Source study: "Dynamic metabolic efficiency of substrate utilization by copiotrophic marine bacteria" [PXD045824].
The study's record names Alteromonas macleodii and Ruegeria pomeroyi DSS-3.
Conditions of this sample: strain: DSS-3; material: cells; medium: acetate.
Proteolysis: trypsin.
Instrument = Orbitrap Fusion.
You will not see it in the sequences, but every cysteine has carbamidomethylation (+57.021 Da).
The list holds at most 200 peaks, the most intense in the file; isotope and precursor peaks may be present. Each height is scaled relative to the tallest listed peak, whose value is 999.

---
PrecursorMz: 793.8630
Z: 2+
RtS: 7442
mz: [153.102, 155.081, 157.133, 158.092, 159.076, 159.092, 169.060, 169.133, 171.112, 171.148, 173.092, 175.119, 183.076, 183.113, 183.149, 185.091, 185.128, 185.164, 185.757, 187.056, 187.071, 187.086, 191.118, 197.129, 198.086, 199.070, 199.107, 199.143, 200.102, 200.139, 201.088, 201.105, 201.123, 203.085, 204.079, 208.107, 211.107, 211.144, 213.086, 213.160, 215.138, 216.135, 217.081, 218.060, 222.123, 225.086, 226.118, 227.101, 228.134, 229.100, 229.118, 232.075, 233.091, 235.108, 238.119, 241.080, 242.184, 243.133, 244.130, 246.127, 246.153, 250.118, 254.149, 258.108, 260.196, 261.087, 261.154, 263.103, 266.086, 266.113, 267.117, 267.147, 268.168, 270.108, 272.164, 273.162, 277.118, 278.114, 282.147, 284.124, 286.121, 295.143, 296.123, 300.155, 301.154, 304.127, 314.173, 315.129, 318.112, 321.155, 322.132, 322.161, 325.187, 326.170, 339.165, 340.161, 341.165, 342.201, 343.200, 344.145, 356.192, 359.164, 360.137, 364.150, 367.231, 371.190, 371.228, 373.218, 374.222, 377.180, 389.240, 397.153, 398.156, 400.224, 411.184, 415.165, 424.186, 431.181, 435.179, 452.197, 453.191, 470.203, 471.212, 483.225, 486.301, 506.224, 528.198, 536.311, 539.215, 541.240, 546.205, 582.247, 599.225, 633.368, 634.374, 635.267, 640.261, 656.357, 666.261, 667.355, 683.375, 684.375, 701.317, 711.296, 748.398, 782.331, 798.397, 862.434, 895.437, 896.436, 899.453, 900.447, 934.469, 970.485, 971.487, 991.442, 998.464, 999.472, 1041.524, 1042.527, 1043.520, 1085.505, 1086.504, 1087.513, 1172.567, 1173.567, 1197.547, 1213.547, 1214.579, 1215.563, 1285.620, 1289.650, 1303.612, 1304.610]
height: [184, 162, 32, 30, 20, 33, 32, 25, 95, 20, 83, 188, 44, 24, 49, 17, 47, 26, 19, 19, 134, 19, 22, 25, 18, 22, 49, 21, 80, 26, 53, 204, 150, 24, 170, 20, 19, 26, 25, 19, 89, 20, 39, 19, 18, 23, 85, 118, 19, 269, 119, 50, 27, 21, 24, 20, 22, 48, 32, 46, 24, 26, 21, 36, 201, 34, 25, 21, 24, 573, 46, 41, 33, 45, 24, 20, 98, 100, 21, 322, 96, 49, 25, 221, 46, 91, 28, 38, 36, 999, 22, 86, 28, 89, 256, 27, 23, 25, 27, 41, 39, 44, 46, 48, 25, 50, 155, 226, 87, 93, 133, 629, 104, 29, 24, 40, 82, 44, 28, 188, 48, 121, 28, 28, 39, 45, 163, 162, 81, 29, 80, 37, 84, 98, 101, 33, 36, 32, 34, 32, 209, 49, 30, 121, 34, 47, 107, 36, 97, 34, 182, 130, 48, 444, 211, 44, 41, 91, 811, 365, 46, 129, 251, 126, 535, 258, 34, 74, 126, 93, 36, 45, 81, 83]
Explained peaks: [(260.196, "y2 +IK"), (389.240, "y3 +E"), (536.311, "y4 +F"), (683.375, "y5 +F"), (798.397, "y6 +D"), (899.453, "y7 +T"), (970.485, "y8 +A"), (1041.524, "y9 +A"), (1172.567, "y10 +M"), (1303.612, "y11 +M"), (187.071, "b2 +EG"), (284.124, "b3 +P"), (415.165, "b4 +M"), (546.205, "b5 +M"), (242.184, "y2-H2O"), (371.228, "y3-H2O"), (169.060, "b2-H2O"), (266.113, "b3-H2O"), (397.153, "b4-H2O"), (528.198, "b5-H2O"), (599.225, "b6-H2O"), (159.076, "a2"), (226.118, "internal AAT-H2O"), (244.130, "internal AAT"), (286.121, "internal GPM"), (364.150, "internal TDF"), (424.186, "internal FFE"), (431.181, "internal PMMA"), (539.215, "internal DFFE"), (267.117, "b3-H2O M+1"), (398.156, "b4-H2O M+1"), (684.375, "y5 M+1"), (971.487, "y8 M+1"), (1042.527, "y9 M+1"), (1173.567, "y10 M+1"), (1304.610, "y11 M+1")]
Match: EGPMMAATDFFEIK
Confidence in the match: 99%
Not ruled out: none
Modifications: none; Molecular formula: C71H107N15O22S2; Monoisotopic mass: 1585.7157 Da; Explained intensity: 42%; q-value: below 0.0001; From protein: Amidohydrolase family protein (SPO2809, Q5LPN9); Order not shown by the fragments: E1-G2, I13-K14